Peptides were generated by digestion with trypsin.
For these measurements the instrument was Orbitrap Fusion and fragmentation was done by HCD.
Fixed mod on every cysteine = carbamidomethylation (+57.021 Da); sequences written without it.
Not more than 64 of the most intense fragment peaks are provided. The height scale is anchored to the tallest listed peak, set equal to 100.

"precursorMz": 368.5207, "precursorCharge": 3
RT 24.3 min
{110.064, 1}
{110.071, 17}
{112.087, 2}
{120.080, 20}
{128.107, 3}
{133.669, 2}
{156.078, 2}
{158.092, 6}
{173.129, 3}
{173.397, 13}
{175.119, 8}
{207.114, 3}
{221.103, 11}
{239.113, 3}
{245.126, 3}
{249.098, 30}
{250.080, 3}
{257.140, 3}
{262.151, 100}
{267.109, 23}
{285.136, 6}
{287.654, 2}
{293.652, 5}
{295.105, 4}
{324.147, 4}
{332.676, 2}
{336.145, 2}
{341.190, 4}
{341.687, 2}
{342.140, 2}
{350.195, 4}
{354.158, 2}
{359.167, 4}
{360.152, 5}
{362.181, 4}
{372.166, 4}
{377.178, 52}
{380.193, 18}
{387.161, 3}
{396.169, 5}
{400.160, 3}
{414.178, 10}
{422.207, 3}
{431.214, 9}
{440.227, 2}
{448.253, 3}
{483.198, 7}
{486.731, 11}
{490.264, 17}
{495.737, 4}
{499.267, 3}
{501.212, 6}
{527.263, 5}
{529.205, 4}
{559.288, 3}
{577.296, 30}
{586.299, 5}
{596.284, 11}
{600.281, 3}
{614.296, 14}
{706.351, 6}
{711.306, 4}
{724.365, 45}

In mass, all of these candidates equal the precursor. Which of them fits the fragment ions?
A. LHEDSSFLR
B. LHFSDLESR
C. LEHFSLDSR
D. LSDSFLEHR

Answer: C
Matched b and y ions by option: 4 for A, 4 for B, 11 for C and 2 for D.

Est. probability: 99%
Identified fragments: 110.07 [immonium H], 112.09 [immonium R-NH3], 120.08 [immonium F], 158.09 [y1-NH3], 175.12 [y1], 239.11 [int. EH-CO], 245.13 [y2-NH3], 249.10 [int. EH-H2O], 257.14 [int. HF-CO], 262.15 [y2], 267.11 [int. EH], 285.14 [int. HF], 354.16 [int. HFS-H2O], 359.17 [y3-H2O], 360.15 [y3-NH3], 362.18 [b3-H2O], 372.17 [int. HFS], 377.18 [y3], 380.19 [b3], 396.17 [int. EHF-H2O], 414.18 [int. EHF], 422.21 [y7-H2O++], 431.21 [y7++], 486.73 [y8-H2O++], 490.26 [y4], 495.74 [y8++], 499.27 [a4], 501.21 [int. EHFS], 527.26 [b4], 559.29 [y5-H2O], 577.30 [y5], 586.30 [a5], 596.28 [b5-H2O], 614.30 [b5], 706.35 [y6-H2O], 724.37 [y6]